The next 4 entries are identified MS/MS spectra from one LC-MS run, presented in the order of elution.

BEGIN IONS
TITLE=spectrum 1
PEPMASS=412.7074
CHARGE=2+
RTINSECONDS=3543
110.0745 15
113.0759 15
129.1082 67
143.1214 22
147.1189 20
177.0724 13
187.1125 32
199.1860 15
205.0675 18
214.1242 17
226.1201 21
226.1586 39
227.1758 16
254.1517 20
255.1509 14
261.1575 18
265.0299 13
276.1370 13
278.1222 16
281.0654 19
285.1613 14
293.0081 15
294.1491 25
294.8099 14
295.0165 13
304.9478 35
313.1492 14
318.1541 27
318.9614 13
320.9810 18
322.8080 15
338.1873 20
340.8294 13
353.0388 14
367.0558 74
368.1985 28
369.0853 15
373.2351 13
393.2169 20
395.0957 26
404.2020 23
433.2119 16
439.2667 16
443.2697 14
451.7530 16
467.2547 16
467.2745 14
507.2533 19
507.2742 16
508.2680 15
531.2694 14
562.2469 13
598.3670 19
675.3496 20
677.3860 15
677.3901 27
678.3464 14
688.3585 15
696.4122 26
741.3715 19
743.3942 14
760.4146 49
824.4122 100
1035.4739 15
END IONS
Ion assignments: [(147.12, "y1+"), (177.07, "a2+"), (205.07, "b2+"), (254.15, "b3-CH4SO+"), (276.14, "y2-H2O+"), (294.15, "y2+"), (318.15, "b3+"), (368.20, "b4-CH4SO+"), (393.22, "y3+"), (404.20, "precursor-NH3++"), (443.27, "y4-CH4SO+"), (467.27, "b5-CH4SO+"), (507.25, "y4+"), (531.27, "b5+"), (677.39, "y6+"), (824.41, "precursor+")]
ID: M(ox)GINVM(ox)K
Reliability: 90%
Modified residues: oxidation on M1 and oxidation on M6
Source protein: Fatty acid-binding protein, intestinal (Fabp2, P55050)
Protein positions: 22-28
Order not shown by the fragments: none

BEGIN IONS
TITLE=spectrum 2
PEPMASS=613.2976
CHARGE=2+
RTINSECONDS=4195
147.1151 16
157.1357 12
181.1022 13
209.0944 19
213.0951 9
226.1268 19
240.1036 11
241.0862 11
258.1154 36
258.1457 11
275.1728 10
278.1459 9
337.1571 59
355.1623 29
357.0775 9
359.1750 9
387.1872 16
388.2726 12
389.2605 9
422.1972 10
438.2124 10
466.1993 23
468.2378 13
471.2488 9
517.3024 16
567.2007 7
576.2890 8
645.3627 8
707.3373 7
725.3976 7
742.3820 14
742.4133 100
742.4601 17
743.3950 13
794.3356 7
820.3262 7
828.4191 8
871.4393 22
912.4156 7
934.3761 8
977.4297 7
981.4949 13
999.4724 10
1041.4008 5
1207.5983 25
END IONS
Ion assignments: [(147.12, "y1+"), (209.09, "b2-H2O+"), (258.15, "y2-NH3+"), (275.17, "y2+"), (337.16, "b3-H2O+"), (355.16, "b3+"), (466.20, "b4-H2O+"), (517.30, "y4+"), (645.36, "y5+"), (725.40, "y6-NH3+"), (742.41, "y6+"), (871.44, "y7+"), (981.49, "y8-H2O+")]
ID: EPQEPQELQK
Reliability: 99%
Modified residues: none
Source protein: Interferon alpha-inducible protein 27-like protein 2B (Ifi27l2b, Q8VC49)
Order not shown by the fragments: E1-Q3, E7-L8

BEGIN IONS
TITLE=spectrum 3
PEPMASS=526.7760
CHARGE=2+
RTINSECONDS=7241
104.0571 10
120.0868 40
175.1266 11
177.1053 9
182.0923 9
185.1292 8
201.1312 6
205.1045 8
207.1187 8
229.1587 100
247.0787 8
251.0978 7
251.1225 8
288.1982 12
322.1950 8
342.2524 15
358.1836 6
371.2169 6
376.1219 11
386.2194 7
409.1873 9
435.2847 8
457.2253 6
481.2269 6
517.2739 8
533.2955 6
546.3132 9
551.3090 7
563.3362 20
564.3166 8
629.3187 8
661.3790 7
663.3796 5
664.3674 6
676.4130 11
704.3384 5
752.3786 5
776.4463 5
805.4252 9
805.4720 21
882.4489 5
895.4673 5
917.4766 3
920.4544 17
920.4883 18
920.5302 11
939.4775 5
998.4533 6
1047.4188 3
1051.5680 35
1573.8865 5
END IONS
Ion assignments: [(175.13, "y1+"), (201.13, "a2+"), (322.20, "y2+"), (435.28, "y3+"), (546.31, "y4-H2O+"), (564.32, "y4+"), (661.38, "y5+"), (939.48, "y7+")]
ID: LDYPEIFR
Reliability: 90%
Modified residues: none
Source protein: Myotubularin-related protein 13 (Sbf2, E9PXF8)
Protein positions: 127-134
Order not shown by the fragments: D2-Y3

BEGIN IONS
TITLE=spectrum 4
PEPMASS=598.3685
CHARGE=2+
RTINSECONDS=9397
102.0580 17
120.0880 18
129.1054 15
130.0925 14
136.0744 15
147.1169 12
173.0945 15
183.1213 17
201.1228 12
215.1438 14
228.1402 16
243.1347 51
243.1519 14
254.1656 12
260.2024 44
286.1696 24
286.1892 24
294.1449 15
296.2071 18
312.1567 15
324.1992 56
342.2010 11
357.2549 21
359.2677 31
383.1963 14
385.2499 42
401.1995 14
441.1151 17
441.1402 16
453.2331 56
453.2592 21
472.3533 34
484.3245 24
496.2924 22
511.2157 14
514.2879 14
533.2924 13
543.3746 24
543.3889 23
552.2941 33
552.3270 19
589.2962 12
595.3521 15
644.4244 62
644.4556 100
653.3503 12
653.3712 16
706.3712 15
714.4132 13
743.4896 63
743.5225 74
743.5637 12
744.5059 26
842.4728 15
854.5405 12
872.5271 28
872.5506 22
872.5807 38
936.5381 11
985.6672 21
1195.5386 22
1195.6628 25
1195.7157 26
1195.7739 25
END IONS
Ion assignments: [(102.06, "immonium E"), (129.11, "y1-H2O+"), (147.12, "y1+"), (260.20, "y2+"), (296.21, "a3+"), (324.20, "b3+"), (342.20, "int. VLE"), (359.27, "y3+"), (385.25, "int. VTAL"), (401.20, "int. EVTA"), (453.23, "b4+"), (472.35, "y4+"), (484.32, "y9-H2O++"), (543.39, "y5+"), (552.29, "b5+"), (644.42, "y6+"), (653.35, "b6+"), (706.37, "b7-H2O+"), (743.49, "y7+"), (854.54, "y8-H2O+"), (872.55, "y8+"), (936.54, "b9+"), (985.67, "y9+")]
ID: (pyro)-QVLEVTALVLK
Reliability: 99%
Modified residues: cyclisation to pyroglutamate on the N-terminus
Source protein: Unconventional myosin-Ia (Myo1a, O88329)
Protein positions: 263-273
Order not shown by the fragments: Q1-V2

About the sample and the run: The sample material stems from Mus musculus. The study asks how a p300 S89A knock-in point mutation, which shifts beta-catenin coactivator usage from p300 to CBP, changes the mouse intestine. Global label-free proteomics of intestinal tissue compared S89A knock-in mice with wild type mice. The peptides result from digestion with trypsin. Spectra were acquired on TripleTOF 5600.